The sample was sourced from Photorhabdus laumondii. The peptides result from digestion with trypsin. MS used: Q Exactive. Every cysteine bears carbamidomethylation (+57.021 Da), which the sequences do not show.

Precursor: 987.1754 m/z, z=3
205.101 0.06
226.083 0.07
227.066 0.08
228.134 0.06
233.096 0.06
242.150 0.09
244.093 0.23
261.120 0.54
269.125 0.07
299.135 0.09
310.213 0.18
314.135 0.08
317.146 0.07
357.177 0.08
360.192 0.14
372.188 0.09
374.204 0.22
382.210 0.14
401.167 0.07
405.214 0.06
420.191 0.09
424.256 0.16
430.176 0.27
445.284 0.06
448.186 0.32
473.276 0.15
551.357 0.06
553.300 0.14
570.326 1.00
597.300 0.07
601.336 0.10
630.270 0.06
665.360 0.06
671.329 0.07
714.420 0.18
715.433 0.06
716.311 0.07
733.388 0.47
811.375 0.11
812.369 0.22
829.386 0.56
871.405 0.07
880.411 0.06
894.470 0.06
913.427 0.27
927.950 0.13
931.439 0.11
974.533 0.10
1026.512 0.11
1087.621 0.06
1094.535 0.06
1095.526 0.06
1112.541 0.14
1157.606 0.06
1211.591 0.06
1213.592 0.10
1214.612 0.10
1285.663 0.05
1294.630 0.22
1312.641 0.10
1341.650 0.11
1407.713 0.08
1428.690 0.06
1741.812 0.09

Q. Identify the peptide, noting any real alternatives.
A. TMSGAPGNLPSVTGASTETILGAIYPVINQ [confident]

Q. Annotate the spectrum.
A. 205.101 -> a2, 228.134 -> NL internal, 233.096 -> b2, 242.150 -> LGA internal, 244.093 -> y2-NH3, 261.120 -> y2, 269.125 -> PGN internal, 310.213 -> PVI internal, 317.146 -> TGAS internal, 357.177 -> y3-NH3, 360.192 -> YPV internal, 374.204 -> y3, 382.210 -> PGNL internal, 405.214 -> GAIY internal, 420.191 -> a5, 424.256 -> PVIN internal, 430.176 -> b5-H2O, 448.186 -> b5, 473.276 -> y4, 553.300 -> y5-NH3, 570.326 -> y5, 716.311 -> b8, 733.388 -> y6, 811.375 -> b9-H2O, 812.369 -> b9-NH3, 829.386 -> b9, 974.533 -> y9, 1087.621 -> y10, 1094.535 -> b12-H2O, 1095.526 -> b12-NH3, 1112.541 -> b12, 1213.592 -> b13, 1214.612 -> b13 isotope, 1341.650 -> b15, 1428.690 -> b16, 1741.812 -> b19-H2O

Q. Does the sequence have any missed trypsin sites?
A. Zero missed sites.

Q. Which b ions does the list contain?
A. b2, b5, b8, b9, b12, b13, b15 and b16.

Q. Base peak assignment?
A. The signal at m/z 570.326 is annotated y5: the last 5 residues (PVINQ), charge 1+.

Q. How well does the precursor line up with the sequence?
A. Computed m/z 987.1742, giving +1.2 ppm error.